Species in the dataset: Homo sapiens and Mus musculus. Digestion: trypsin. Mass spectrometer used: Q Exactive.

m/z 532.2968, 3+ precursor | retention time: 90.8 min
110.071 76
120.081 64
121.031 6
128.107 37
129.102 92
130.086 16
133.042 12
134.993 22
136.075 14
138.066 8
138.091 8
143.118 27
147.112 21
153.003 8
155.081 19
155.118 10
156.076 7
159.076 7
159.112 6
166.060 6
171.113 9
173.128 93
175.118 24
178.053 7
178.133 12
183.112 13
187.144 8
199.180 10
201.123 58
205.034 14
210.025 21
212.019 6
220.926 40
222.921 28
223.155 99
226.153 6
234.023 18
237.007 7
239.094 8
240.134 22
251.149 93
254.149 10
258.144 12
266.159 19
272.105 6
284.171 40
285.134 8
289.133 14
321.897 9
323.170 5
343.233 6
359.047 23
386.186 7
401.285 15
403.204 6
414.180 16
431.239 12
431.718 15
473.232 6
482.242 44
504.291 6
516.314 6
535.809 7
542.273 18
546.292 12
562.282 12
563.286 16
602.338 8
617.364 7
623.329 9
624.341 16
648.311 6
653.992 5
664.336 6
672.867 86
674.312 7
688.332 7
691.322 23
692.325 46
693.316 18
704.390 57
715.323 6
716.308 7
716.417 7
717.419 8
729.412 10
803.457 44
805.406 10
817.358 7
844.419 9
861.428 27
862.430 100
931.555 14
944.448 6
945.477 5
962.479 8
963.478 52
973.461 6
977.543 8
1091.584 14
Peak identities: y1 +R at 175.118, y3 +LL at 401.285, y4 +D at 516.314, y5 +T at 617.364, y6 +S at 704.390, y7 +V at 803.457, y8 +K at 931.555, y9 +C(cam) at 1091.584, y9²⁺ at 546.292, y11²⁺ +GV at 624.341, y12²⁺ +P at 672.867, y13²⁺ +L at 729.412, b2 +HL at 251.149, b5 +PGV at 504.291, a2 at 223.155, int. PGV at 254.149, int. PGVC(cam) at 414.180, int. PGVC(cam)K at 542.273, Imm-H at 110.071, Imm-C(cam) at 133.042
Candidate sequences:
1. HLPGVC(cam)KVSTDLLR (0.99)
PTMs: carbamidomethylation on C6; Theoretical neutral mass: 1593.8661 Da; Error: +1.5 ppm; Backbone bonds with an ion: 11 of 13; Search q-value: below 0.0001; Protein: Serine/threonine-protein phosphatase PGAM5, mitochondrial (PGAM5, Q96HS1); Location: 163-176; Taxon: Homo sapiens; Neutral mass: 1593.869 Da